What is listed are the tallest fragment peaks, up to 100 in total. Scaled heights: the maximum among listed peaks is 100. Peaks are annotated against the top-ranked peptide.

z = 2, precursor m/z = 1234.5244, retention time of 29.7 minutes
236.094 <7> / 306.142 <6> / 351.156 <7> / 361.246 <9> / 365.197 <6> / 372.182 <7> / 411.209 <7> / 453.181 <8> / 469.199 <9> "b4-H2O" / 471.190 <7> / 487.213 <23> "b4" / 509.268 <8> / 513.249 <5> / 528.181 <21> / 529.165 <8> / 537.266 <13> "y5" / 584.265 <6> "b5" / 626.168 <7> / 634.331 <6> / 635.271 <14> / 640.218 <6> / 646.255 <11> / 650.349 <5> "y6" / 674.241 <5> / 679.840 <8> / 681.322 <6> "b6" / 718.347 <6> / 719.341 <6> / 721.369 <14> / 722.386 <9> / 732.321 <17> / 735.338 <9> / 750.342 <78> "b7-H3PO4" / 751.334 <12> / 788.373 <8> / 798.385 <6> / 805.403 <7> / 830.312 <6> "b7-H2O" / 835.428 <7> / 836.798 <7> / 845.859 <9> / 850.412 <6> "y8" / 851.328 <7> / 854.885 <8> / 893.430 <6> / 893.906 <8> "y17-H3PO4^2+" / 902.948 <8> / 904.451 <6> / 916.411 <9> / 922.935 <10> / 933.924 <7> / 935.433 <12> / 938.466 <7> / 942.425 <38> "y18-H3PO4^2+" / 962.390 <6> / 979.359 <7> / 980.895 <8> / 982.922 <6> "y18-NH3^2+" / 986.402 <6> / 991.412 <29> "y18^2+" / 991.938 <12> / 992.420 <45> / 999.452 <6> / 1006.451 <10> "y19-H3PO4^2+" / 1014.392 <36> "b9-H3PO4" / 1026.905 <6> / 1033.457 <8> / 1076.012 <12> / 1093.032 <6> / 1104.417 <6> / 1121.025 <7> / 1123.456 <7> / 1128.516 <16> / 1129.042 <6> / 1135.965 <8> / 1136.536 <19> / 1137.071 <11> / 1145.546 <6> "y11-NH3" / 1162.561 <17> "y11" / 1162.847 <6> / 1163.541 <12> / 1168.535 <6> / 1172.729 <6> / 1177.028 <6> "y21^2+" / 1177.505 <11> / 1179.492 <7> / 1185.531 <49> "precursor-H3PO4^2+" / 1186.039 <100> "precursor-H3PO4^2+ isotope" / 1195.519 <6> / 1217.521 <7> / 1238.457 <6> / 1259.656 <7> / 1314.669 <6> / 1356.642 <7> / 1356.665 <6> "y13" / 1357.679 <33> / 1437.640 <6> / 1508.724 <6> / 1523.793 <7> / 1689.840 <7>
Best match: DKDQPPS[Phospho]PS[Phospho]PPPQSEALSSTSR, almost certain
Mods: phosphorylation on S7 and phosphorylation on S9 | Chemical formula: C96H156N28O44P2 | Calculated monoisotopic mass: 2467.0305 Da | Precursor error: +1.5 ppm | Explained intensity: 40% | Backbone bonds with an ion: 9 of 21 | Protein: Vacuolar fusion protein MON1 homolog B (MON1B, Q7L1V2) | Location: 53-74 | Taxon: Homo sapiens | Order taken from the database: K2-Q4, S7-S9, P12-S14, E15-A16, S18-R22

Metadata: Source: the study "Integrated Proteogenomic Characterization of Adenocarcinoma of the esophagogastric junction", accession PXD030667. Organism: Homo sapiens. Proteins were cut into peptides with trypsin. The peptides were measured on autoflex.